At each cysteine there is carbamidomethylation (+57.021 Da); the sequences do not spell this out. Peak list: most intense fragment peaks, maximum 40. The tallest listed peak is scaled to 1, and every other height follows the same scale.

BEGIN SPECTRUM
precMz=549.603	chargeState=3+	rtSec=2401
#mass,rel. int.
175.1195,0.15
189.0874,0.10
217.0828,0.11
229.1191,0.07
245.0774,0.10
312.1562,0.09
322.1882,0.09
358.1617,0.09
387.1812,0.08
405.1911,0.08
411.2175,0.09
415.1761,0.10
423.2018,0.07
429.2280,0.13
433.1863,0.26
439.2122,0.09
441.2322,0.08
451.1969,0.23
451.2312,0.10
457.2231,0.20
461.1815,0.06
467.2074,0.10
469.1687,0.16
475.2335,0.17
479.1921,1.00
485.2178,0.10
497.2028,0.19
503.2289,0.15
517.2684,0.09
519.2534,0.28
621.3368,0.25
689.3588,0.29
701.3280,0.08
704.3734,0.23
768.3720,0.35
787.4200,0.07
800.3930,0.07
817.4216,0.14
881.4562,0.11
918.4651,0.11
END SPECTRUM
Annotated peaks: y1 +R = 175.1195, y4 +NTE = 519.2534, y5 +K(ac) = 689.3588, y6 +Q = 817.4216, y7 +T = 918.4651, y6-NH3 = 800.3930
Ranking:
  EELDELTQK(ac)NTER (0.90)
Chemical formula: C67H111N19O29; Calculated mass: 1645.7795 Da; Matched intensity: 17%; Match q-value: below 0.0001; Measured neutral mass: 1645.787 Da

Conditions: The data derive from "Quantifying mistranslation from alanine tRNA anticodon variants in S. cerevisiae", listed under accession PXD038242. The origin of the sample is Saccharomyces cerevisiae. Experimental condition: material: cells; medium: medium lacking leucine and uracil. Enzymatic digestion was performed using trypsin. Data were collected with HCD fragmentation on Orbitrap Eclipse.